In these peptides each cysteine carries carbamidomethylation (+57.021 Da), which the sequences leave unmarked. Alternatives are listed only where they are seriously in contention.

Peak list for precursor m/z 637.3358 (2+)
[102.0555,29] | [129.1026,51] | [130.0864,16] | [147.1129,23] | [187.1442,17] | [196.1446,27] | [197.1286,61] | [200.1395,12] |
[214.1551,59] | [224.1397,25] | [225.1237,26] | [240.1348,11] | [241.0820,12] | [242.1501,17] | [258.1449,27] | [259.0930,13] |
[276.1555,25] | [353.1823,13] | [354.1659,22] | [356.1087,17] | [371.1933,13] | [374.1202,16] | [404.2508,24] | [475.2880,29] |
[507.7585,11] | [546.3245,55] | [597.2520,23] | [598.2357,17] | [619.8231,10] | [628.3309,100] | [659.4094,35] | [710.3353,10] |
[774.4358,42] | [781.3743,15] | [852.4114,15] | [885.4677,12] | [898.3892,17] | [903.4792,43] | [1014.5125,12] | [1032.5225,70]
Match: QLEEDIAAKEK [99%]
Chemical formula: C54H92N14O21 | Monoisotopic mass: 1272.6561 Da | Matched intensity: 87% | From protein: Isoform 6 of Tropomyosin alpha-1 chain (TPM1, P09493-6) | Position in protein: 38-48 | Species: Homo sapiens
Fragment annotation: {"precursor-H2O++": 628.3309, "y9": 1032.5225, "a2": 214.1551, "y5": 546.3245, "y1-H2O": 129.1026, "y8": 903.4792, "y7": 774.4358, "y6": 659.4094, "immonium E": 102.0555, "y4": 475.2880, "y2-H2O": 258.1449, "b2-NH3": 225.1237, "y2": 276.1555, "b2-H2O": 224.1397, "y3": 404.2508, "b5-H2O": 597.2520, "y1": 147.1129, "b3-NH3": 354.1659, "b2": 242.1501, "internal EED-H2O": 356.1087, "b5-NH3": 598.2357, "internal EED": 374.1202, "y1-NH3": 130.0864, "b7-H2O": 781.3743, "b8-H2O": 852.4114, "internal EE": 259.0930, "b3-H2O": 353.1823, "b3": 371.1933, "y9-H2O": 1014.5125, "internal AK": 200.1395, "internal EE-H2O": 241.0820, "y8-H2O": 885.4677, "y9-H2O++": 507.7585, "b6-H2O": 710.3353}

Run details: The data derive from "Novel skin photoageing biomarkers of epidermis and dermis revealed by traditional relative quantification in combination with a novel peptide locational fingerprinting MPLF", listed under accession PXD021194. The specimen is from Homo sapiens. Peptides were generated by digestion with trypsin. Source instrument: Q Exactive.